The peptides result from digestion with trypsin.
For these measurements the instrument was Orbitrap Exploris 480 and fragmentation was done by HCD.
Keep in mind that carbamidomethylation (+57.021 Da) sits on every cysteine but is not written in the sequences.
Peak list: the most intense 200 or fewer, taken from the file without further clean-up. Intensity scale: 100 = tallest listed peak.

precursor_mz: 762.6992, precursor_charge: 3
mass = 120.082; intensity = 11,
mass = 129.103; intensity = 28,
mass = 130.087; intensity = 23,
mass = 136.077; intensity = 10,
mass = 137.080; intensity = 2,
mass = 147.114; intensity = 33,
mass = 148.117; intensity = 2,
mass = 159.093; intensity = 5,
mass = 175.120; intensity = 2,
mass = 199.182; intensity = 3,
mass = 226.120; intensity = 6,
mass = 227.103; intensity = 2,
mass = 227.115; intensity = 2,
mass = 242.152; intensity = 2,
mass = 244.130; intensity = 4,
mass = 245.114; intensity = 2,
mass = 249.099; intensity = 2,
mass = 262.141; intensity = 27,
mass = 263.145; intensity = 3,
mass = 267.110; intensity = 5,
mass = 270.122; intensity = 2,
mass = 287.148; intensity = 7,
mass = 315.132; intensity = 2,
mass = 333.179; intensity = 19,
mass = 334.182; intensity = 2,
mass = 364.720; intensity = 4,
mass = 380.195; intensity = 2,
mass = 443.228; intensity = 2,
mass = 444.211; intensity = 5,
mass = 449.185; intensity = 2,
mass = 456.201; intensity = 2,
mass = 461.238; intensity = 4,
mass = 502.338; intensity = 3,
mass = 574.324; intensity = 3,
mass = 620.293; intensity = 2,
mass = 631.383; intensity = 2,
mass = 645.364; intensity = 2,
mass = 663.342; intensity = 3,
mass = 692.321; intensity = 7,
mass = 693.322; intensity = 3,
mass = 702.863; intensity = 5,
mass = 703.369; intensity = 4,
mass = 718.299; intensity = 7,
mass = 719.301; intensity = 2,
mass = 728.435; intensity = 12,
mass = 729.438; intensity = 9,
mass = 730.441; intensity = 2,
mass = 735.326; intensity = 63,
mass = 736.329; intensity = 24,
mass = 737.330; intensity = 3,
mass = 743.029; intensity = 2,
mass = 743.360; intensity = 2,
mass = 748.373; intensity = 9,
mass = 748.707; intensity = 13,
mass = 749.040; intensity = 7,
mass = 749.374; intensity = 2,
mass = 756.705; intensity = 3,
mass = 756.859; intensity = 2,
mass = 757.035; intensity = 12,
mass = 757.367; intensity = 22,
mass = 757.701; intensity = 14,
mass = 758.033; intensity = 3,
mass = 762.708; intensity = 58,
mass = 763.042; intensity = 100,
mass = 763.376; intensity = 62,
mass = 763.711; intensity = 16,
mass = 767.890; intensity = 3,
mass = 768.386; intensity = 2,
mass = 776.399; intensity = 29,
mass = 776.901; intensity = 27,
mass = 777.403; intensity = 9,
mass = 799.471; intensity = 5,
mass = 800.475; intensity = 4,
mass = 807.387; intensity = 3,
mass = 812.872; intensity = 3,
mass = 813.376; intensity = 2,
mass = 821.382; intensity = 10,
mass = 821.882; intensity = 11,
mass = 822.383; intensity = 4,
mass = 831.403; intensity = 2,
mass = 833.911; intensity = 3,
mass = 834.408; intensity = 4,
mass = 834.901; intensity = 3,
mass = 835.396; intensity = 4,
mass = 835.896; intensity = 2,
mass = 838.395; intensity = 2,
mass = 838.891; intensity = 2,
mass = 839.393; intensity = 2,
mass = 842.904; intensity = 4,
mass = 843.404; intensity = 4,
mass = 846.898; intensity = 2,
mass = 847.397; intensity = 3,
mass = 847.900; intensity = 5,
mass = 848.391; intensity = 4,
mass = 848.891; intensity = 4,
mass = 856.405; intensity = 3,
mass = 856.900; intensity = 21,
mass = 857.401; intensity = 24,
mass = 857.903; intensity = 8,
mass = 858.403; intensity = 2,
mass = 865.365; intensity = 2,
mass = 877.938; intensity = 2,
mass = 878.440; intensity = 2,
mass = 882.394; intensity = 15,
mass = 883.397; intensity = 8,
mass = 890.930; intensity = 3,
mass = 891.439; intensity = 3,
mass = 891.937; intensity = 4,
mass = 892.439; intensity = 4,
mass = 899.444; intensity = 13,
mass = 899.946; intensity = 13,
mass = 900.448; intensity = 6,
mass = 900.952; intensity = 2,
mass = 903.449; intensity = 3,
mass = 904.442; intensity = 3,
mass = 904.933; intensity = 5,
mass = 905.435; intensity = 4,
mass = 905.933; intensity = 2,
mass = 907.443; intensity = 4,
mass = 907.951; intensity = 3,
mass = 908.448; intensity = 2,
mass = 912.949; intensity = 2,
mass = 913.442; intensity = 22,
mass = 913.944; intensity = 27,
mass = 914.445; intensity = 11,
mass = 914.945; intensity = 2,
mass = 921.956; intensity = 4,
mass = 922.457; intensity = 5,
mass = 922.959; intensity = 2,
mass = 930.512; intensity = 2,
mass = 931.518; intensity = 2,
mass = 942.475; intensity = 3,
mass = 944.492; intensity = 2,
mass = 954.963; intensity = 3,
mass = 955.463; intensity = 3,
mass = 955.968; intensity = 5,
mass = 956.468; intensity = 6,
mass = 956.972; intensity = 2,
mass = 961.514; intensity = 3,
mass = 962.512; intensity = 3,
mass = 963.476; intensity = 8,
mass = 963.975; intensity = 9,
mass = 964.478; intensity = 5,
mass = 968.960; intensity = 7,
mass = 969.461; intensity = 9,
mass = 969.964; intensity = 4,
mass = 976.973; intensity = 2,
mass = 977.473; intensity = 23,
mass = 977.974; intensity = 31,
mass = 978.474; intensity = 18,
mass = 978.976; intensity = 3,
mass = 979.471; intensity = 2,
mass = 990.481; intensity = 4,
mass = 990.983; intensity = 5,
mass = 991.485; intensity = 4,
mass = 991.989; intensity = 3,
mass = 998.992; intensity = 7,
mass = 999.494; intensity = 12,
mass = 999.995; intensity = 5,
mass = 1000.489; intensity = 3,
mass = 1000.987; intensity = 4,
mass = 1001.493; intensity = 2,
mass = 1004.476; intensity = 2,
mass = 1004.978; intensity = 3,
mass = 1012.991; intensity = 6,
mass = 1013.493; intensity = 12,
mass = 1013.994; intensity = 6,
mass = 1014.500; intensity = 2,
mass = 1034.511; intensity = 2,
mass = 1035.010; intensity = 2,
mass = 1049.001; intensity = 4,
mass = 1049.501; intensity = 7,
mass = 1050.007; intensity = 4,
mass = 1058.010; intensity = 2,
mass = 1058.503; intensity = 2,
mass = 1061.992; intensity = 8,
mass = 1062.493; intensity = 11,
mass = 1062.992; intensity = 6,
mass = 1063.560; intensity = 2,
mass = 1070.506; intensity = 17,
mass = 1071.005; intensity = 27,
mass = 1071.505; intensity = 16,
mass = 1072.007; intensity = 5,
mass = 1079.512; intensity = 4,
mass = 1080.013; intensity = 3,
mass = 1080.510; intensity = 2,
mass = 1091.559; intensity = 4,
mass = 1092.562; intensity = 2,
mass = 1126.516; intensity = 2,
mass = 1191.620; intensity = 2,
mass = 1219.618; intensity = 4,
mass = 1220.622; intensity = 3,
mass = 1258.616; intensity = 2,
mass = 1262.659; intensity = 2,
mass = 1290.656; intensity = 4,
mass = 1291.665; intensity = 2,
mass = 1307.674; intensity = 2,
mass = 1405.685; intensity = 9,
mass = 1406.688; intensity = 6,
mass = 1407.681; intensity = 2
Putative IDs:
* (carb)-SRWFDFPFTREEALQADK [50%]
Observed mass: 2285.076 Da
Fragment matches: 147.114 y1 +K, 262.141 y2 +D, 333.179 y3 +A, 461.238 y4 +Q, 574.324 y5 +L, 645.364 y6 +A, 903.449 y8 +EE, 1307.674 y11 +FTR, 702.863 y12++ +P, 776.399 y13++ +F, 833.911 y14++ +D, 907.443 y15++ +F, 287.148 b2 +(carb)-SR, 620.293 b4 +WF, 735.326 b5 +D, 882.394 b6 +F, 1126.516 b8 +PF, 756.859 b11++ +TRE, 821.382 b12++ +E, 856.900 b13++ +A, 913.442 b14++ +L, 977.473 b15++ +Q, 1012.991 b16++ +A, 1070.506 b17++ +D, 129.103 y1-H2O, 130.087 y1-NH3, 244.130 y2-H2O, 245.114 y2-NH3, 443.228 y4-H2O, 444.211 y4-NH3, 767.890 y13-NH3++, 270.122 b2-NH3, 456.201 b3-NH3, 718.299 b5-NH3, 865.365 b6-NH3, 812.872 b12-NH3++, 847.900 b13-H2O++, 848.391 b13-NH3++, 904.933 b14-NH3++, 968.960 b15-NH3++, 1004.476 b16-NH3++, 1061.992 b17-NH3++, 756.705 parent-H2O+++, 757.035 parent-NH3+++, 762.708 parent+++, 242.152 int(LQ), 315.132 int(QAD), 449.185 int(WFD), 120.082 imm F, 159.093 imm W, 148.117 y1 isotope, 263.145 y2 isotope, 334.182 y3 isotope, 703.369 y12++ isotope, 719.301 b5-NH3 isotope, 736.329 b5 isotope, 737.330 b5 2nd isotope, 757.367 parent-NH3+++ isotope, 757.701 parent-NH3+++ 2nd isotope, 758.033 parent-NH3+++ 3rd isotope, 763.042 parent+++ isotope, 763.376 parent+++ 2nd isotope, 763.711 parent+++ 3rd isotope, 768.386 y13-NH3++ isotope, 776.901 y13++ isotope, 777.403 y13++ 2nd isotope, 813.376 b12-NH3++ isotope, 821.882 b12++ isotope, 822.383 b12++ 2nd isotope, 834.408 y14++ isotope, 848.891 b13-NH3++ isotope, 857.401 b13++ isotope, 857.903 b13++ 2nd isotope, 858.403 b13++ 3rd isotope, 883.397 b6 isotope, 905.435 b14-NH3++ isotope, 905.933 b14-NH3++ 2nd isotope, 907.951 y15++ isotope, 908.448 y15++ 2nd isotope, 913.944 b14++ isotope, 914.445 b14++ 2nd isotope, 914.945 b14++ 3rd isotope, 969.461 b15-NH3++ isotope, 969.964 b15-NH3++ 2nd isotope, 977.974 b15++ isotope, 978.474 b15++ 2nd isotope, 978.976 b15++ 3rd isotope, 1004.978 b16-NH3++ isotope, 1013.493 b16++ isotope, 1013.994 b16++ 2nd isotope, 1014.500 b16++ 3rd isotope, 1062.493 b17-NH3++ isotope, 1062.992 b17-NH3++ 2nd isotope, 1071.005 b17++ isotope, 1071.505 b17++ 2nd isotope, 1072.007 b17++ 3rd isotope